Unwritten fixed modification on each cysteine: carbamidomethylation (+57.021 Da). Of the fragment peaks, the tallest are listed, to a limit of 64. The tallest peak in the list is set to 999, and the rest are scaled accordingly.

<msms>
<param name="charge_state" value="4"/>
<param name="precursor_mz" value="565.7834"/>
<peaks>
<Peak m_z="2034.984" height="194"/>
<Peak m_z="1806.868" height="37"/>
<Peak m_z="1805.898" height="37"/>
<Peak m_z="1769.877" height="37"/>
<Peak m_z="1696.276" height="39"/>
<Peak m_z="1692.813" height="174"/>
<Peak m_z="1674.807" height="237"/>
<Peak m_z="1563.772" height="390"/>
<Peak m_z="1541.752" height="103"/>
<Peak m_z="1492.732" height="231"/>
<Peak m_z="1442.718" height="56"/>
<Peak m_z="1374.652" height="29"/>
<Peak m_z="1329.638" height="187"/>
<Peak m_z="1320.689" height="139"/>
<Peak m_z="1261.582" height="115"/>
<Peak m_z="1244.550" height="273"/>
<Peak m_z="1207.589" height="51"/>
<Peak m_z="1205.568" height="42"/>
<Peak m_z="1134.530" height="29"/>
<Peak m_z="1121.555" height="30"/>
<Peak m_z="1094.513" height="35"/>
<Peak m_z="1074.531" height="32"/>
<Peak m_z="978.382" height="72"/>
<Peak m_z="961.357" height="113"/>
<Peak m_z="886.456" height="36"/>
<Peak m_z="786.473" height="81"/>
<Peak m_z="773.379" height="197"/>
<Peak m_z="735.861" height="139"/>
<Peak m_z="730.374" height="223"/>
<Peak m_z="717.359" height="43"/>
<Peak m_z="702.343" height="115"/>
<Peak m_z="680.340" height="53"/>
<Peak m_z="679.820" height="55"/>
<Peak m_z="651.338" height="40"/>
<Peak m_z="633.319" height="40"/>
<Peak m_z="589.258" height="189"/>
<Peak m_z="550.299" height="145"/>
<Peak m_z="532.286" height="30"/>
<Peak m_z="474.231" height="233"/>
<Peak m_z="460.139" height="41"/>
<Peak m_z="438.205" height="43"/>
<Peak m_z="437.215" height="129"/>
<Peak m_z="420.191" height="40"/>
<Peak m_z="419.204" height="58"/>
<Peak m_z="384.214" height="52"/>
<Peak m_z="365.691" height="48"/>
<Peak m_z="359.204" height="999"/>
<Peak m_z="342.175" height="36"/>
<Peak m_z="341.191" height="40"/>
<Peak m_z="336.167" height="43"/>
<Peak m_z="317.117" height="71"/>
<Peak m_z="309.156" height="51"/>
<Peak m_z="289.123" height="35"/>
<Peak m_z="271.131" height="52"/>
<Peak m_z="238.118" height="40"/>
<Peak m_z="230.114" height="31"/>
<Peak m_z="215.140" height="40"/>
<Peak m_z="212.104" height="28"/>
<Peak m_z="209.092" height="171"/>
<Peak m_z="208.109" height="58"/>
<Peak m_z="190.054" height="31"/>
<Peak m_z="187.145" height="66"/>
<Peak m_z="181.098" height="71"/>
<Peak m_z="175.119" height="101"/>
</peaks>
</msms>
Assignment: no peptide assigned

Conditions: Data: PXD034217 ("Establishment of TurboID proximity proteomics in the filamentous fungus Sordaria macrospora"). The biological material was derived from Sordaria macrospora. Experimental condition: material: mycelium; medium: Sordaria Westergaard's medium with 50 nM biotin and 40 mg/L arginine; time: 4 days growth; treatment: biotin boost 10 µM, 30 min; extract: biotin affinity purification (Strep-Tactin). Protein cleavage by trypsin. The data come from Q Exactive HF. Fragments with a clear isotope pattern were recalculated as singly charged ions.